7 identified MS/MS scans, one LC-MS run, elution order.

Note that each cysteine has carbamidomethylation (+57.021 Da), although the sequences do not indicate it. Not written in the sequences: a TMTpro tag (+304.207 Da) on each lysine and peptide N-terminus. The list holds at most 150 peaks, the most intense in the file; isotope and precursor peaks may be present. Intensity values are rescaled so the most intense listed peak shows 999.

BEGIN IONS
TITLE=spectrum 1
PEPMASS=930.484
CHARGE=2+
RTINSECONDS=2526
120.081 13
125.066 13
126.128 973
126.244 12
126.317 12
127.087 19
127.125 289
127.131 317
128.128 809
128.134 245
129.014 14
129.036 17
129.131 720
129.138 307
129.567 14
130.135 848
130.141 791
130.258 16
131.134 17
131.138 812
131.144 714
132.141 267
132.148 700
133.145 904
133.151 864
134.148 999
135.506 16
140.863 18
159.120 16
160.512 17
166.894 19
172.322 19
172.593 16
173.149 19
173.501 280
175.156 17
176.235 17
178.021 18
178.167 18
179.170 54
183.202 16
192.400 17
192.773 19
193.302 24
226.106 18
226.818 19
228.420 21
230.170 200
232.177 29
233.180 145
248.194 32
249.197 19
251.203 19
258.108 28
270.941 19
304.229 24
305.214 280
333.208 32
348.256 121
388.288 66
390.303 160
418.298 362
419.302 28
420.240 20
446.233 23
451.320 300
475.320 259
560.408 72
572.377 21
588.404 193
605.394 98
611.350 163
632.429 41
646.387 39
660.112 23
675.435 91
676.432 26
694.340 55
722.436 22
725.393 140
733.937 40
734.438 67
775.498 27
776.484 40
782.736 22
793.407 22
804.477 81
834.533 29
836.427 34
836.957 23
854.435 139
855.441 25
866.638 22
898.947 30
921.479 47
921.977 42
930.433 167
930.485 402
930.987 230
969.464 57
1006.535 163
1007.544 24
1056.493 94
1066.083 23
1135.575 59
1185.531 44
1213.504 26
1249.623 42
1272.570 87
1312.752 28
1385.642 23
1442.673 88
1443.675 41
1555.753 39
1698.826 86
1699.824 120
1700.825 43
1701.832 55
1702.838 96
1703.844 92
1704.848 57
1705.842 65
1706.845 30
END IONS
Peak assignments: 126.128 [tag reporter] | 127.125 [tag reporter] | 127.131 [tag reporter] | 128.128 [tag reporter] | 128.134 [tag reporter] | 129.131 [tag reporter] | 129.138 [tag reporter] | 130.135 [tag reporter] | 130.141 [tag reporter] | 131.134 [tag reporter] | 131.138 [tag reporter] | 131.144 [tag reporter] | 132.141 [tag reporter] | 132.148 [tag reporter] | 133.145 [tag reporter] | 133.151 [tag reporter] | 134.148 [tag reporter] | 305.214 [intact tag] | 390.303 [a1] | 418.298 [b1] | 419.302 [b1 M+1] | 451.320 [y1] | 475.320 [b2] | 560.408 [a3] | 588.404 [b3] | 611.350 [y2] | 675.435 [b4] | 725.393 [y3] | 776.484 [a5] | 804.477 [b5] | 836.427 [y4-H2O] | 854.435 [y4] | 855.441 [y4 M+1] | 921.479 [prec-H2O²⁺] | 921.977 [prec-H2O²⁺ M+1] | 930.485 [prec²⁺] | 930.987 [prec²⁺ M+1] | 969.464 [y5] | 1006.535 [b7] | 1007.544 [b7 M+1] | 1056.493 [y6] | 1135.575 [b8] | 1185.531 [y7] | 1249.623 [b9] | 1272.570 [y8] | 1385.642 [y9] | 1442.673 [y10] | 1443.675 [y10 M+1]
Interpretation: LGLSESDENCK (prob. 0.99)
PTMs: only the fixed ones

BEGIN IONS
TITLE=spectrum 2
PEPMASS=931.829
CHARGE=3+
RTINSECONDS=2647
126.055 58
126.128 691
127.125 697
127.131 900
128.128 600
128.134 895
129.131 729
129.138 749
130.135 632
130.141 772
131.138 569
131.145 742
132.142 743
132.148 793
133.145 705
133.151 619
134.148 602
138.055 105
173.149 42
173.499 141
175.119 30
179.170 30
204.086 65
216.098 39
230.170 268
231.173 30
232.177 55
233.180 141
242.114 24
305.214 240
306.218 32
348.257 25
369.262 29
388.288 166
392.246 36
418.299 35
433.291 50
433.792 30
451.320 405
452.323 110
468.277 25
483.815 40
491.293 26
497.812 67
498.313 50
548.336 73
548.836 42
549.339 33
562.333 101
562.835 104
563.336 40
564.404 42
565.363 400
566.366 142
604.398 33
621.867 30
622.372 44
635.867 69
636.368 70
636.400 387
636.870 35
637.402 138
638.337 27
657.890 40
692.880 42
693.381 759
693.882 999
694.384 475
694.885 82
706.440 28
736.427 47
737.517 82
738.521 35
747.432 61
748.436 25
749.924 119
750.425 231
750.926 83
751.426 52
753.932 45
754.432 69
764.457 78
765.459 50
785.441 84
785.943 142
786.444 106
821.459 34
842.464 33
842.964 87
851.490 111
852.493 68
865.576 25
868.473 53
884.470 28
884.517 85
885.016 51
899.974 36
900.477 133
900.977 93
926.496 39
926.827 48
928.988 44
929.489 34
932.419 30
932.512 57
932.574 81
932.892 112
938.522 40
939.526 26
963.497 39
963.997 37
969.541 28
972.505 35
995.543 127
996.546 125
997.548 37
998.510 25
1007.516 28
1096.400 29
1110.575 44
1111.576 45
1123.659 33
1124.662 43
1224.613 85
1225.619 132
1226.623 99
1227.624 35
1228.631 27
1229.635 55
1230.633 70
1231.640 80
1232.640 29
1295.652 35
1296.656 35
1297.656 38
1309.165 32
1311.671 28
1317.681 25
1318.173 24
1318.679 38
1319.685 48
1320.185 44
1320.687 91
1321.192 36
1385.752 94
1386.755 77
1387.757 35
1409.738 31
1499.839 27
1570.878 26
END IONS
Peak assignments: 126.128 [tag reporter] | 127.125 [tag reporter] | 127.131 [tag reporter] | 128.128 [tag reporter] | 128.134 [tag reporter] | 129.131 [tag reporter] | 129.138 [tag reporter] | 130.135 [tag reporter] | 130.141 [tag reporter] | 131.138 [tag reporter] | 131.145 [tag reporter] | 132.142 [tag reporter] | 132.148 [tag reporter] | 133.145 [tag reporter] | 133.151 [tag reporter] | 134.148 [tag reporter] | 305.214 [intact tag] | 306.218 [intact tag M+1] | 369.262 [b1²⁺] | 433.291 [b2²⁺] | 433.792 [b2²⁺ M+1] | 451.320 [y1] | 452.323 [y1 M+1] | 497.812 [b3²⁺] | 498.313 [b3²⁺ M+1] | 548.336 [y2-NH3] | 549.339 [y2-NH3 M+1] | 562.333 [b4²⁺] | 562.835 [b4²⁺ M+1] | 563.336 [b4²⁺ M+2] | 565.363 [y2] | 566.366 [y2 M+1] | 635.867 [b5²⁺] | 636.368 [b5²⁺ M+1] | 636.400 [y3] | 636.870 [b5²⁺ M+2] | 637.402 [y3 M+1] | 693.381 [b6²⁺] | 693.882 [b6²⁺ M+1] | 694.384 [b6²⁺ M+2] | 694.885 [b6²⁺ M+3] | 737.517 [b1] | 738.521 [b1 M+1] | 747.432 [y4-NH3] | 748.436 [y4-NH3 M+1] | 749.924 [b7²⁺] | 750.425 [b7²⁺ M+1] | 750.926 [b7²⁺ M+2] | 751.426 [b7²⁺ M+3] | 764.457 [y4] | 765.459 [y4 M+1] | 785.441 [b8²⁺] | 785.943 [b8²⁺ M+1] | 786.444 [b8²⁺ M+2] | 842.464 [b9²⁺] | 842.964 [b9²⁺ M+1] | 851.490 [y5] | 852.493 [y5 M+1] | 865.576 [b2] | 938.522 [y6] | 939.526 [y6 M+1] | 995.543 [y7] | 996.546 [y7 M+1] | 997.548 [y7 M+2] | 1123.659 [b4] | 1124.662 [b4 M+1] | 1385.752 [b6] | 1386.755 [b6 M+1] | 1387.757 [b6 M+2]
Interpretation: KQEEFDIANNGSSQANK picked at isotope +1 (prob. 0.90)
PTMs: only the fixed ones

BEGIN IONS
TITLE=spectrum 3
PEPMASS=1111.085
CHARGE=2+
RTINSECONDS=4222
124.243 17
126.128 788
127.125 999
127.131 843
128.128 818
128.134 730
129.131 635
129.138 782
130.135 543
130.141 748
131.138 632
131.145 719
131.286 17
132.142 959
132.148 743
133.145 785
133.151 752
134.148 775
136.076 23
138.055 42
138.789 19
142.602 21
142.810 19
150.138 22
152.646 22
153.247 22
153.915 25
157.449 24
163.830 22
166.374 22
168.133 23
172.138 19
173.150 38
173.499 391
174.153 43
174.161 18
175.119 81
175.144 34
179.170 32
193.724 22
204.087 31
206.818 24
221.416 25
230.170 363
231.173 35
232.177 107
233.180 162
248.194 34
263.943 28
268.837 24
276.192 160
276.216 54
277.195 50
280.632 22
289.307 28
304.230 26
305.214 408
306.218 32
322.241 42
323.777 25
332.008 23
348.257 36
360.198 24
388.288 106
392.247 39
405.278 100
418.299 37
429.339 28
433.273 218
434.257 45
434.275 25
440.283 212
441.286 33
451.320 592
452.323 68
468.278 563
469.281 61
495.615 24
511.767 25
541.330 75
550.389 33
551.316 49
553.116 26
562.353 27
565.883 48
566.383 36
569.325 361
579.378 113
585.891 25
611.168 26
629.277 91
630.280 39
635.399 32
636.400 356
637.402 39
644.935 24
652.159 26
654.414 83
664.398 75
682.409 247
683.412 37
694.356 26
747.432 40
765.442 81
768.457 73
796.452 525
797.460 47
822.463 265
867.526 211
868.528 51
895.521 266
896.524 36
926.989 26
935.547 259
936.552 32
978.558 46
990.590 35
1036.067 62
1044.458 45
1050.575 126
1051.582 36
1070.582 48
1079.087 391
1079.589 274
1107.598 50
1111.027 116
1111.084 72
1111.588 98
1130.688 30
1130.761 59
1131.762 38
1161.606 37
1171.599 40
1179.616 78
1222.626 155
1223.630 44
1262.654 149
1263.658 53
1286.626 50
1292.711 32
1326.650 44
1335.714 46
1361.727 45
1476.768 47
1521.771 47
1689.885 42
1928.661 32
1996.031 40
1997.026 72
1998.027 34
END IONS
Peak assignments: 126.128 [tag reporter] | 127.125 [tag reporter] | 127.131 [tag reporter] | 128.128 [tag reporter] | 128.134 [tag reporter] | 129.131 [tag reporter] | 129.138 [tag reporter] | 130.135 [tag reporter] | 130.141 [tag reporter] | 131.138 [tag reporter] | 131.145 [tag reporter] | 132.142 [tag reporter] | 132.148 [tag reporter] | 133.145 [tag reporter] | 133.151 [tag reporter] | 134.148 [tag reporter] | 136.076 [imm(Y)] | 305.214 [intact tag] | 306.218 [intact tag M+1] | 440.283 [a1] | 441.286 [a1 M+1] | 451.320 [y1] | 452.323 [y1 M+1] | 468.278 [b1] | 469.281 [b1 M+1] | 541.330 [a2] | 551.316 [b2-H2O] | 562.353 [y2-NH3] | 569.325 [b2] | 579.378 [y2] | 636.400 [y3] | 637.402 [y3 M+1] | 654.414 [a3] | 664.398 [b3-H2O] | 682.409 [b3] | 683.412 [b3 M+1] | 747.432 [y4-H2O] | 765.442 [y4] | 768.457 [a4] | 796.452 [b4] | 797.460 [b4 M+1] | 822.463 [y5] | 867.526 [a5] | 868.528 [a5 M+1] | 895.521 [b5] | 896.524 [b5 M+1] | 935.547 [y6] | 936.552 [y6 M+1] | 978.558 [b6-CH4SO] | 1050.575 [y7] | 1051.582 [y7 M+1] | 1079.087 [prec-CH4SO²⁺] | 1079.589 [prec-CH4SO²⁺ M+1] | 1107.598 [b7-CH4SO] | 1111.084 [prec²⁺] | 1111.588 [prec²⁺ M+1] | 1161.606 [y8-H2O] | 1171.599 [b7] | 1179.616 [y8] | 1222.626 [b8-CH4SO] | 1223.630 [b8-CH4SO M+1] | 1262.654 [y9-CH4SO] | 1263.658 [y9-CH4SO M+1] | 1286.626 [b8] | 1326.650 [y9] | 1335.714 [b9-CH4SO] | 1361.727 [y10-CH4SO] | 1521.771 [b11-CH4SO]
Interpretation: YTLNVM[+15.9949]EDLGEGQK (prob. 0.99)
PTMs: oxidation on M6

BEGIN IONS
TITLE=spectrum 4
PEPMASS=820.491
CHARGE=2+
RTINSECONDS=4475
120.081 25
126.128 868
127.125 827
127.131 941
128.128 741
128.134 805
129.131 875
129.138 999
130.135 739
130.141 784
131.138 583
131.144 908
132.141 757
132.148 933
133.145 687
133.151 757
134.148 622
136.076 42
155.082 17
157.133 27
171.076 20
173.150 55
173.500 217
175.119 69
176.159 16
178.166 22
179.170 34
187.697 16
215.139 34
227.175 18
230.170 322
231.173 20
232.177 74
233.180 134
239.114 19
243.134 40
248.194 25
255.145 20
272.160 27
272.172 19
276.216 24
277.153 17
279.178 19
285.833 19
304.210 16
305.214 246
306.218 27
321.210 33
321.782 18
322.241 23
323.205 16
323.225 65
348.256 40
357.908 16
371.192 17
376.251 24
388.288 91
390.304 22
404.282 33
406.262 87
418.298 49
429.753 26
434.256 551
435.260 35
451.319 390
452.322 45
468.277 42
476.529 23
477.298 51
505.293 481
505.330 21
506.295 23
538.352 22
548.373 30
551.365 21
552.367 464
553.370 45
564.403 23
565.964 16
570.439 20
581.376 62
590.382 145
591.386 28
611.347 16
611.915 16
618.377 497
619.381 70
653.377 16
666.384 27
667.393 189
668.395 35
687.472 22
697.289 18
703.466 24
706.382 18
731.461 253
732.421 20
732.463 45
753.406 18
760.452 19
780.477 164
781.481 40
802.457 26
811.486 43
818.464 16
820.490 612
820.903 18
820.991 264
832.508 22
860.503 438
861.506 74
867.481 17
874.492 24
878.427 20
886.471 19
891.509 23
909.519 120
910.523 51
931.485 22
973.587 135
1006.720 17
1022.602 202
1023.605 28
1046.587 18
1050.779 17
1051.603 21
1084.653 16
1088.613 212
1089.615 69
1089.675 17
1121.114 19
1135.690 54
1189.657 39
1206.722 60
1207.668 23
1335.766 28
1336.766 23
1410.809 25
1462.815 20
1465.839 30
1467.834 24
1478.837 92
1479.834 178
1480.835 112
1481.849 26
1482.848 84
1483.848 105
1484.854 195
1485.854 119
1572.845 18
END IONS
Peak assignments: 126.128 [tag reporter] | 127.125 [tag reporter] | 127.131 [tag reporter] | 128.128 [tag reporter] | 128.134 [tag reporter] | 129.131 [tag reporter] | 129.138 [tag reporter] | 130.135 [tag reporter] | 130.141 [tag reporter] | 131.138 [tag reporter] | 131.144 [tag reporter] | 132.141 [tag reporter] | 132.148 [tag reporter] | 133.145 [tag reporter] | 133.151 [tag reporter] | 134.148 [tag reporter] | 215.139 [int LE-CO] | 227.175 [int IL] | 243.134 [int LE] | 305.214 [intact tag] | 306.218 [intact tag M+1] | 406.262 [a1] | 434.256 [b1] | 435.260 [b1 M+1] | 451.319 [y1] | 452.322 [y1 M+1] | 477.298 [a2] | 505.293 [b2] | 506.295 [b2 M+1] | 552.367 [y2] | 553.370 [y2 M+1] | 590.382 [a3] | 591.386 [a3 M+1] | 618.377 [b3] | 619.381 [b3 M+1] | 667.393 [y3] | 668.395 [y3 M+1] | 703.466 [a4] | 731.461 [b4] | 732.463 [b4 M+1] | 780.477 [y4] | 781.481 [y4 M+1] | 811.486 [prec-H2O²⁺] | 820.490 [prec²⁺] | 820.991 [prec²⁺ M+1] | 832.508 [a5] | 860.503 [b5] | 861.506 [b5 M+1] | 891.509 [y5-H2O] | 909.519 [y5] | 910.523 [y5 M+1] | 973.587 [b6] | 1022.602 [y6] | 1023.605 [y6 M+1] | 1088.613 [b7] | 1089.615 [b7 M+1] | 1135.690 [y7] | 1189.657 [b8] | 1206.722 [y8]
Interpretation: EAILELDTK (prob. 0.99)
PTMs: only the fixed ones

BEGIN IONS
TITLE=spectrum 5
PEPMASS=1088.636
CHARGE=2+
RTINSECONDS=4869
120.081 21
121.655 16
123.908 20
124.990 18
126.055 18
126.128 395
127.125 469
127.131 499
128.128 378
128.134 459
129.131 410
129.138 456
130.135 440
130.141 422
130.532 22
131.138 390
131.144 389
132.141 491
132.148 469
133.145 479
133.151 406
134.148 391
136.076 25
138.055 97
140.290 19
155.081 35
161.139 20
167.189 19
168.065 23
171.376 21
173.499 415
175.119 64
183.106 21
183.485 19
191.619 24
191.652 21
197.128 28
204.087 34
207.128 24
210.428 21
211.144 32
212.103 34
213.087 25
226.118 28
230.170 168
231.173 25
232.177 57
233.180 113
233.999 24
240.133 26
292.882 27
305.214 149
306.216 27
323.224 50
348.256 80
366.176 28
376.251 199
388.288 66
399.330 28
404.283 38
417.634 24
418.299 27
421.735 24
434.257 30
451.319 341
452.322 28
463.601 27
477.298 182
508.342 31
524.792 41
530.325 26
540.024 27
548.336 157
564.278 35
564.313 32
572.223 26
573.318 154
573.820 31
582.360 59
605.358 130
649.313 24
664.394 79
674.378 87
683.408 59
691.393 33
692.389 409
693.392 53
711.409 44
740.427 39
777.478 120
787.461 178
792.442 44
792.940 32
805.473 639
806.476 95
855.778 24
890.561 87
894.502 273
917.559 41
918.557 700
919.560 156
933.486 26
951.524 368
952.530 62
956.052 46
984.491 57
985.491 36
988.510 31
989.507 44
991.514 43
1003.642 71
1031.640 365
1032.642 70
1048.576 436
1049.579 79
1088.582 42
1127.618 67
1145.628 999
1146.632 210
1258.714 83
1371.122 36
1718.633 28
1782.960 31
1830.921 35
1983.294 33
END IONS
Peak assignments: 126.128 [tag reporter] | 127.125 [tag reporter] | 127.131 [tag reporter] | 128.128 [tag reporter] | 128.134 [tag reporter] | 129.131 [tag reporter] | 129.138 [tag reporter] | 130.135 [tag reporter] | 130.141 [tag reporter] | 131.138 [tag reporter] | 131.144 [tag reporter] | 132.141 [tag reporter] | 132.148 [tag reporter] | 133.145 [tag reporter] | 133.151 [tag reporter] | 134.148 [tag reporter] | 155.081 [int PG] | 211.144 [int LP] | 212.103 [int GPG] | 305.214 [intact tag] | 306.216 [intact tag M+1] | 348.256 [a1] | 366.176 [int PGPGG] | 376.251 [b1] | 451.319 [y1] | 452.322 [y1 M+1] | 477.298 [b2] | 524.792 [y8²⁺] | 530.325 [b3-H2O] | 548.336 [b3] | 564.313 [y9-H2O²⁺] | 573.318 [y9²⁺] | 573.820 [y9²⁺ M+1] | 582.360 [y2] | 605.358 [b4] | 664.394 [a5] | 674.378 [b5-H2O] | 683.408 [y3] | 692.389 [b5] | 693.392 [b5 M+1] | 740.427 [y4] | 777.478 [a6] | 787.461 [b6-H2O] | 805.473 [b6] | 806.476 [b6 M+1] | 890.561 [a7] | 894.502 [y6] | 918.557 [b7] | 919.560 [b7 M+1] | 951.524 [y7] | 952.530 [y7 M+1] | 1003.642 [a8] | 1031.640 [b8] | 1032.642 [b8 M+1] | 1048.576 [y8] | 1049.579 [y8 M+1] | 1127.618 [y9-H2O] | 1145.628 [y9] | 1146.632 [y9 M+1] | 1258.714 [y10]
Interpretation: ATAGSLILPPGPGGTMK (prob. 0.99)
PTMs: only the fixed ones

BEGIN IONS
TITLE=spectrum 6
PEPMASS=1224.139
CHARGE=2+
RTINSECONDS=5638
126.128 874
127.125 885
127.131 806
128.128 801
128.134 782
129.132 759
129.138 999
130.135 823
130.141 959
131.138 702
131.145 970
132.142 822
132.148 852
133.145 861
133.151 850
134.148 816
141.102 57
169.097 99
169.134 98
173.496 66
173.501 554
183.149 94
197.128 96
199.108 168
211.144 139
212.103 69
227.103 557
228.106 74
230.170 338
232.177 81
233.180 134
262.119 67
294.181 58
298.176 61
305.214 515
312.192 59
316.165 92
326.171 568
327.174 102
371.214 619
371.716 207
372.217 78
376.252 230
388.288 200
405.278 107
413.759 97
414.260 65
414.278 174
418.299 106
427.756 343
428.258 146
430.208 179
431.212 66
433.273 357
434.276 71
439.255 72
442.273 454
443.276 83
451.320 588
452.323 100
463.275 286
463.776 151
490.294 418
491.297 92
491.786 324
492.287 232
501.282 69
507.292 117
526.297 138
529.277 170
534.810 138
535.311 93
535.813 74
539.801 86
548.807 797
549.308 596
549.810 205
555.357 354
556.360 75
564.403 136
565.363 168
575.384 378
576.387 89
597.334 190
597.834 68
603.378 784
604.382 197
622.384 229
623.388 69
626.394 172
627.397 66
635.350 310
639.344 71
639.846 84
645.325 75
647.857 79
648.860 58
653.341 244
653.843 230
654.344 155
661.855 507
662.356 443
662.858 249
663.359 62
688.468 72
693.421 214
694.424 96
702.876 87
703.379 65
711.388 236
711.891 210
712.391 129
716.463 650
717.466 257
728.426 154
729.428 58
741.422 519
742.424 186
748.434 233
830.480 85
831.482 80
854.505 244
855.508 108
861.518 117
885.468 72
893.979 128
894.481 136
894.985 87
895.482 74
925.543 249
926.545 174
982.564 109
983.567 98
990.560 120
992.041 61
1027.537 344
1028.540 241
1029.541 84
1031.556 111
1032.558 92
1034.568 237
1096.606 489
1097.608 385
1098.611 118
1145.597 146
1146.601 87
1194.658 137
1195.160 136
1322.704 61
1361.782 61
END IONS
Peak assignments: 126.128 [tag reporter] | 127.125 [tag reporter] | 127.131 [tag reporter] | 128.128 [tag reporter] | 128.134 [tag reporter] | 129.132 [tag reporter] | 129.138 [tag reporter] | 130.135 [tag reporter] | 130.141 [tag reporter] | 131.138 [tag reporter] | 131.145 [tag reporter] | 132.142 [tag reporter] | 132.148 [tag reporter] | 133.145 [tag reporter] | 133.151 [tag reporter] | 134.148 [tag reporter] | 305.214 [intact tag] | 376.252 [b1] | 451.320 [y1] | 452.323 [y1 M+1] | 507.292 [b2] | 564.403 [y2] | 635.350 [b3] | 748.434 [b4] | 861.518 [b5] | 990.560 [b6] | 1034.568 [y6] | 1145.597 [y7-H2O] | 1146.601 [y7-H2O M+1]
Interpretation: AMQIIEMYEPDEELK (prob. 0.90)
PTMs: only the fixed ones

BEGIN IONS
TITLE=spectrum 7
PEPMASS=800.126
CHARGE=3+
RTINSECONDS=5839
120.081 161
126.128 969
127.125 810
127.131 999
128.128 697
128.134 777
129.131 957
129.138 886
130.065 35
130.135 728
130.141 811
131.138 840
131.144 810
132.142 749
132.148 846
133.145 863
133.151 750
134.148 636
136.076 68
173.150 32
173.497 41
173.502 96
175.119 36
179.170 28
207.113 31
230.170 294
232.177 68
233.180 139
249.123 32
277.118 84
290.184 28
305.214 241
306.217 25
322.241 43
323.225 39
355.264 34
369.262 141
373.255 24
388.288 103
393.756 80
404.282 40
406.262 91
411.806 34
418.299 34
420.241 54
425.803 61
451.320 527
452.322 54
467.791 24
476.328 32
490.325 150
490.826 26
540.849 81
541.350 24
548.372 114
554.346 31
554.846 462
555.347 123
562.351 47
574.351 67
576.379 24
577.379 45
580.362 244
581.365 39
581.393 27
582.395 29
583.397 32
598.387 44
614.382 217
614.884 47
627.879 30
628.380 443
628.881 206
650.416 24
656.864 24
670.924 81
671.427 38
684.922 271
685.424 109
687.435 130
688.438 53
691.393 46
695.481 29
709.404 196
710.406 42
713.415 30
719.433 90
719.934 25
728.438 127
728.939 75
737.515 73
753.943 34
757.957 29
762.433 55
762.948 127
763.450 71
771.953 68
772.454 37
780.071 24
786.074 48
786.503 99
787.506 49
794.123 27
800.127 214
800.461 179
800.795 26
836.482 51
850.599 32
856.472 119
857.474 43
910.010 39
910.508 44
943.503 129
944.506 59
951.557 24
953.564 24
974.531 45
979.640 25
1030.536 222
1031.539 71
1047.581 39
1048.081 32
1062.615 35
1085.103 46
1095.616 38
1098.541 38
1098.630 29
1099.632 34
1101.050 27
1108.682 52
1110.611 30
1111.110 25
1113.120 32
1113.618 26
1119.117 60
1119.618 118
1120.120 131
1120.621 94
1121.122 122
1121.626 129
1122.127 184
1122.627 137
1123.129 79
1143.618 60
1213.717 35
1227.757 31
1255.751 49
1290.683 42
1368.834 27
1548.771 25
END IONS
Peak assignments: 120.081 [imm(F)] | 126.128 [tag reporter] | 127.125 [tag reporter] | 127.131 [tag reporter] | 128.128 [tag reporter] | 128.134 [tag reporter] | 129.131 [tag reporter] | 129.138 [tag reporter] | 130.135 [tag reporter] | 130.141 [tag reporter] | 131.138 [tag reporter] | 131.144 [tag reporter] | 132.142 [tag reporter] | 132.148 [tag reporter] | 133.145 [tag reporter] | 133.151 [tag reporter] | 134.148 [tag reporter] | 249.123 [int EF-CO] | 277.118 [int EF] | 305.214 [intact tag] | 306.217 [intact tag M+1] | 369.262 [b1²⁺] | 425.803 [b2²⁺] | 451.320 [y1] | 452.322 [y1 M+1] | 490.325 [b3²⁺] | 490.826 [b3²⁺ M+1] | 554.846 [b4²⁺] | 555.347 [b4²⁺ M+1] | 562.351 [y2-H2O] | 580.362 [y2] | 581.365 [y2 M+1] | 628.380 [b5²⁺] | 628.881 [b5²⁺ M+1] | 684.922 [b6²⁺] | 685.424 [b6²⁺ M+1] | 691.393 [y3-H2O] | 709.404 [y3] | 710.406 [y3 M+1] | 719.433 [b7-H2O²⁺] | 719.934 [b7-H2O²⁺ M+1] | 728.438 [b7²⁺] | 728.939 [b7²⁺ M+1] | 737.515 [b1] | 762.948 [b8-H2O²⁺] | 763.450 [b8-H2O²⁺ M+1] | 771.953 [b8²⁺] | 772.454 [b8²⁺ M+1] | 794.123 [prec-H2O³⁺] | 800.127 [prec³⁺] | 800.461 [prec³⁺ M+1] | 800.795 [prec³⁺ M+2] | 836.482 [b9-H2O²⁺] | 850.599 [b2] | 856.472 [y4] | 857.474 [y4 M+1] | 910.010 [b10²⁺] | 910.508 [b10²⁺ M+1] | 943.503 [y5] | 944.506 [y5 M+1] | 974.531 [b11²⁺] | 979.640 [b3] | 1030.536 [y6] | 1031.539 [y6 M+1] | 1108.682 [b4] | 1143.618 [y7] | 1227.757 [a5] | 1255.751 [b5] | 1290.683 [y8] | 1368.834 [b6] | 1548.771 [y10]
Interpretation: KIEEFLSSFEEK (prob. 0.99)
PTMs: only the fixed ones

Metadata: In terms of species, the sample is from Rattus norvegicus. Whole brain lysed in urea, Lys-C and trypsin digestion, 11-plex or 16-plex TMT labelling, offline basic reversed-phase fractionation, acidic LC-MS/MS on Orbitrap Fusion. Recorded for this sample: material: whole brain. Proteins were proteolysed with trypsin. Instrument: Orbitrap Fusion, HCD.